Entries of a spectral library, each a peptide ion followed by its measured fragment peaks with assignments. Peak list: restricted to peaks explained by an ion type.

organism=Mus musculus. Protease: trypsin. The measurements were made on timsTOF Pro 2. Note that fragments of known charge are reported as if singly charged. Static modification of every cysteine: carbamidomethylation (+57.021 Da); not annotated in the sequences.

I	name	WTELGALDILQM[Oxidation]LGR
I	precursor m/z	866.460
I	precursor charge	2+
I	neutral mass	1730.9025
Peak m/z  Relative  Ion
399.163  16  b3-H2O
417.178  52  b3
492.259  22  y4
530.259  44  b4
601.834  13  y11++
620.316  43  y5
640.309  16  b6-H2O
658.315  56  b6
733.401  62  y6
771.402  74  b7
846.484  26  y7
961.516  68  y8
1074.603  20  y9
1112.617  15  b10
1202.672  22  y11
1240.672  11  b11
1444.778  34  y13
1731.905  999  parent
END
Confidence: confident